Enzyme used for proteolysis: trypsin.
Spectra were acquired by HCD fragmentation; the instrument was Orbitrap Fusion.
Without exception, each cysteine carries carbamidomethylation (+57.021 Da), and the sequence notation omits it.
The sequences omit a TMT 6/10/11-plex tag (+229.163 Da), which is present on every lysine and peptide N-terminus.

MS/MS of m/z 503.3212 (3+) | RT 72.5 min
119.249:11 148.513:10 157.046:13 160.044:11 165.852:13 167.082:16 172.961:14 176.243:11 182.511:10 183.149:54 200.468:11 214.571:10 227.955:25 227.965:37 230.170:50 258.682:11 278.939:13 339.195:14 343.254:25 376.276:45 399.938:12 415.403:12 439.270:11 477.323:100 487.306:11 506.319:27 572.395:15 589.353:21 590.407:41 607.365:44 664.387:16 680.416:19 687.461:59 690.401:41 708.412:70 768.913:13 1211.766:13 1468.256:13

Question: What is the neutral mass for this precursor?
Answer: Applying (m/z − 1.00728) × 3 yields 1506.942 Da.

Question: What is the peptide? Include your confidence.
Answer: LYTTLPLTK
ID confidence: 99%

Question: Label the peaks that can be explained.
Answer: 230.170 = tag ion, 343.254 = b1, 376.276 = y1, 477.323 = y2, 506.319 = b2, 572.395 = y3-H2O, 589.353 = b3-H2O, 590.407 = y3, 607.365 = b3, 680.416 = a4, 687.461 = y4, 690.401 = b4-H2O, 708.412 = b4

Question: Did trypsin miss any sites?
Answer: No, none.